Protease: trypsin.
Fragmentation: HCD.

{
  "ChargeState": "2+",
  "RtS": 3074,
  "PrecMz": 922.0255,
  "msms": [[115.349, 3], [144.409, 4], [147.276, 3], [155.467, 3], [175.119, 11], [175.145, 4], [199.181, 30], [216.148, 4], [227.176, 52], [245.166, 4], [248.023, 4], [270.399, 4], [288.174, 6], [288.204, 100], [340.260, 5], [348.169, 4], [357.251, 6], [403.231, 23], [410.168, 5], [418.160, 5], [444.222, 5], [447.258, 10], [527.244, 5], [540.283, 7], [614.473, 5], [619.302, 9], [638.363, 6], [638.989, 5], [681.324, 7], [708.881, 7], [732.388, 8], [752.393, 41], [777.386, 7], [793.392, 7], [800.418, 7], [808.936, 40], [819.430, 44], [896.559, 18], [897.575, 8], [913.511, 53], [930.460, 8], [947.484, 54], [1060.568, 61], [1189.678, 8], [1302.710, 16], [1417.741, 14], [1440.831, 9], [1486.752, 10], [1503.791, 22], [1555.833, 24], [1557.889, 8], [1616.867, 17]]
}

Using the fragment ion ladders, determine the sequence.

The neutral mass calculated from the precursor m/z 922.0255 and charge 2+ is 1842.036 Da.

y ions: C-terminus first, starting mass water plus a proton (19.018):
y1 175.119: +156.101 = R
y2 288.204: +113.085 = L/I
y3 403.231: +115.027 = D
y5 619.302: +216.071 = possibly D + T, or E + S (order not shown)
y6 732.388: +113.086 = L/I
y7 819.430: +87.042 = S
y8 947.484: +128.054 = Q
y9 1060.568: +113.084 = L/I
y11 1302.710: +242.142 = possibly E + L/I, or K + N (order not shown)
y13 1503.791: +201.081 = possibly N + S (order not shown)
y14 1616.867: +113.076 = L/I
What remains between the final y ion and the whole peptide (MH+)? 226.18 = possibly L/I + L/I

b ions, from the N-terminus, starting at a proton (1.007):
b2 227.176: +226.169 = possibly L/I + L/I
b3 340.260: +113.084 = L/I
b? 896.559: +556.299 = a gap, not read here
b? 1555.833: +659.274 = a gap, not read here
Whole peptide (MH+, less water) minus the last b ion: 269.20 = possibly L/I + R (order not shown)

Combined: {226.169}L{201.081}{242.142}LQSL{216.071}DLR. These steps give only the mass of each gap. Leu and Ile weigh the same, so both are written L.

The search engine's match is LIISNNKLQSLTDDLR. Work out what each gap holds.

- LI: calculated 226.168, observed 226.169
- SN: calculated 201.075, observed 201.081
- NK: calculated 242.138, observed 242.142
- TD: calculated 216.075, observed 216.071
The peptide's calculated mass is 1842.021 Da.

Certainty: 99%
Matched peaks: y2 (288.20) | y9 (1060.57) | y8 (947.48) | precursor-NH3++ (913.51) | b2 (227.18) | y7 (819.43) | y13++ (752.39) | y14++ (808.94) | a2 (199.18) | b14 (1555.83) | y3 (403.23) | y13 (1503.79) | b8 (896.56) | y14 (1616.87) | y11 (1302.71) | y1 (175.12) | y13-NH3 (1486.75) | y5 (619.30) | y8-NH3 (930.46) | y6 (732.39) | y14-NH3++ (800.42) | y12++ (708.88) | b3 (340.26) | SNNK internal (444.22)